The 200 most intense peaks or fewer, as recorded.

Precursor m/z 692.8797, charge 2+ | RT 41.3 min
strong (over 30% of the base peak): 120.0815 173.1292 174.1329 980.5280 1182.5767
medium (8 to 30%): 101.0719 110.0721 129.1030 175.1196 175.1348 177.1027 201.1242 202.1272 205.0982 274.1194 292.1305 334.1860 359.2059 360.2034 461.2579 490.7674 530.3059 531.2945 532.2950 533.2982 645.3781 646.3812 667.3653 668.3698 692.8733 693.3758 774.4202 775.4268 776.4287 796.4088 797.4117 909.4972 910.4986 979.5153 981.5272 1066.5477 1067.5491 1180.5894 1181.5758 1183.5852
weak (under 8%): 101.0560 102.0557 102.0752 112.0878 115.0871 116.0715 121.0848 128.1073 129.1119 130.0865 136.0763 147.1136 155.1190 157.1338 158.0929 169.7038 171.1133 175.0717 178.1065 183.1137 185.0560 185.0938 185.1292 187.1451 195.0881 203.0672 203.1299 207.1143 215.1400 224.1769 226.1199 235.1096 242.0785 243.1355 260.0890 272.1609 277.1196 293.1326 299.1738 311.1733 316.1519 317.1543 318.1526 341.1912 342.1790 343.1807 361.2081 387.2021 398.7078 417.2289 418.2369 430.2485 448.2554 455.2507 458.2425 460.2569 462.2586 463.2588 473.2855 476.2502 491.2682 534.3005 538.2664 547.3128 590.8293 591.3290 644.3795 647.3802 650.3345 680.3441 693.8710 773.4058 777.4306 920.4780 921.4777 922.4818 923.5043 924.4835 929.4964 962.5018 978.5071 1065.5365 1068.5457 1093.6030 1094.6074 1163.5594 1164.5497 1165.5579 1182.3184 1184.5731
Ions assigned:
* 175.12 = y1
* 360.20 = y4
* 473.29 = y5
* 530.31 = y6
* 667.37 = y7
* 334.19 = y7^2+
* 796.41 = y8
* 398.71 = y8^2+
* 909.50 = y9
* 455.25 = y9^2+
* 980.53 = y10
* 490.77 = y10^2+
* 1093.60 = y11
* 547.31 = y11^2+
* 590.83 = y12^2+
* 205.10 = b2
* 292.13 = b3
* 476.25 = b5
* 158.09 = y1-NH3
* 650.33 = y7-NH3
* 274.12 = b3-H2O
* 387.20 = b4-H2O
* 458.24 = b5-H2O
* 177.10 = a2
* 448.26 = a5
* 692.87 = prec^2+
* 272.16 = internal SLA
* 299.17 = internal IGGA
* 102.06 = imm E
* 110.07 = imm H
* 112.09 = imm R-NH3
* 120.08 = imm F
* 121.08 = imm F isotope
* 178.11 = a2 isotope
* 293.13 = b3 isotope
* 361.21 = y4 isotope
* 491.27 = y10^2+ isotope
* 591.33 = y12^2+ isotope
* 668.37 = y7 isotope
* 693.38 = prec^2+ isotope
* 693.87 = prec^2+ 2nd isotope
* 797.41 = y8 isotope
* 910.50 = y9 isotope
* 981.53 = y10 isotope
* 1094.61 = y11 isotope
What it could be:
- GFSLALEHGIGGAR 0.90
Mods: none
Formula: C61H97N19O18
Calculated monoisotopic mass: 1383.7259 Da
Precursor error: +13.7 ppm
Intensity explained: 39%
Cleavages seen: 10 of 13
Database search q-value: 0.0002
From protein: UPF0652 protein (DDB_G0293552, Q54BM8)
Species: Dictyostelium discoideum
Order taken from the database: G1-F2, G11-A13

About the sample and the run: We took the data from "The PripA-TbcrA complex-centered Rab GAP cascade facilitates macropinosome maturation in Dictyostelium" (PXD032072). The sample material stems from Dictyostelium discoideum. The study identifies the PripA-TbcrA complex acting as a Rab GAP cascade during macropinosome maturation in Dictyostelium. Proteins bound to PripA-GFP were pulled down with anti-GFP beads, separated by SDS-PAGE, and each lane was cut into three slices for LC-MS/MS. The protein sample was treated with trypsin for digestion. The measurements used Q Exactive as the mass spectrometer and HCD for fragmentation.